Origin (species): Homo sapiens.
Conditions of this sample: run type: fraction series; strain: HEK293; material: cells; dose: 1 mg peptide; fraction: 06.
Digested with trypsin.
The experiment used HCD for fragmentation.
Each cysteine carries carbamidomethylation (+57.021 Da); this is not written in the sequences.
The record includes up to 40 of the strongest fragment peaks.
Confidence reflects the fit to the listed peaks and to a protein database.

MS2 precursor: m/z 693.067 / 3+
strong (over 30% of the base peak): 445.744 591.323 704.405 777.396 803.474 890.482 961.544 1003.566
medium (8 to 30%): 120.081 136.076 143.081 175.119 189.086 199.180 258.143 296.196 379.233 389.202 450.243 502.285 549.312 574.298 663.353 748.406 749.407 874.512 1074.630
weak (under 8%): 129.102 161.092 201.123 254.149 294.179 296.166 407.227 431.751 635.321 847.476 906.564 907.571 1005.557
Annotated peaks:
m/z 120.081: F immonium
m/z 143.081: b1
m/z 175.119: y1
m/z 201.123: int(IS)
m/z 258.143: int(SAV)
m/z 296.166: y5²⁺
m/z 389.202: b7²⁺
m/z 445.744: b8²⁺
m/z 450.243: b4
m/z 502.285: b9²⁺
m/z 549.312: b5
m/z 574.298: y5-NH3
m/z 591.323: y5
m/z 663.353: b6
m/z 704.405: y6
m/z 749.407: a7
m/z 777.396: b7
m/z 803.474: y7
m/z 874.512: y8
m/z 890.482: b8
m/z 961.544: y9
m/z 1003.566: b9
m/z 1074.630: y10
Leading candidate: [Carbamyl]-VLGHVNNILISAVLPTAFR
Match probability: 0.99
Alternatives: none close
Modifications: carbamylation on the N-terminus | Molecular formula: C95H157N27O25 | Calculated monoisotopic mass: 2076.1844 Da | Matched intensity: 82% | Organism: Homo sapiens